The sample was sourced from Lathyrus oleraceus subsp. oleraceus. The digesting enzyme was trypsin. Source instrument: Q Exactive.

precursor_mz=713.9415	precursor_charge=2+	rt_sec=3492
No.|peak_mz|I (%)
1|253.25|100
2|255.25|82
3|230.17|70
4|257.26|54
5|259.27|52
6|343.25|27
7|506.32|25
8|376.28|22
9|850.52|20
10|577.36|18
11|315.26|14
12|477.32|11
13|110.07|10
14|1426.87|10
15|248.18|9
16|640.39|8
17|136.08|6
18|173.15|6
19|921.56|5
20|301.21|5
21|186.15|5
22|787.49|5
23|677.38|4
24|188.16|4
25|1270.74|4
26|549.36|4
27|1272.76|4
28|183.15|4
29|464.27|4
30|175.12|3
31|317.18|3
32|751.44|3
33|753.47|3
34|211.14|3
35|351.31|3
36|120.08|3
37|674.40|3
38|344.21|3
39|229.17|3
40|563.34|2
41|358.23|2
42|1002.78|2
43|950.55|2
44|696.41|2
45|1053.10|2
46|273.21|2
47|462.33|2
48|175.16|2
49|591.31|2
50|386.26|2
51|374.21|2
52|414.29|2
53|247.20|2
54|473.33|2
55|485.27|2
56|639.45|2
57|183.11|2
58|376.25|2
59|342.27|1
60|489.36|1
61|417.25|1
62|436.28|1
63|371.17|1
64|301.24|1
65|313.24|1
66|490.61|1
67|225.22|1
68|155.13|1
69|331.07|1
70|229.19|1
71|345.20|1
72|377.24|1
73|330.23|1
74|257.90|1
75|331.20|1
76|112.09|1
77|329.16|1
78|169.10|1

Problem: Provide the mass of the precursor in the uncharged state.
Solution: (m/z − 1.00728) × 2 = 1425.868 Da.

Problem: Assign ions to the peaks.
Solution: 376.28 is y1 +K[TMT6plex]; 477.32 is y2 +T; 640.39 is y3 +Y; 753.47 is y4 +L; 377.24 is y4^2; 850.52 is y5 +P; 921.56 is y6 +A; 343.25 is b1 +[TMT6plex]-L; 506.32 is b2 +Y; 577.36 is b3 +A; 674.40 is b4 +P; 787.49 is b5 +L; 950.55 is b6 +Y; 417.25 is y5-NH3^2; 315.26 is a1; 549.36 is a3; 1426.87 is precursor; 374.21 is int PLY; 136.08 is imm Y; 230.17 is cleaved tag

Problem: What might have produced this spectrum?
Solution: [TMT6plex]-LYAPLYTK[TMT6plex] (near certain)

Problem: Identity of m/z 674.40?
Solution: Ion: b4. m/z: 674.40. Corresponds to the first 4 residues (LYAP), charge 1+.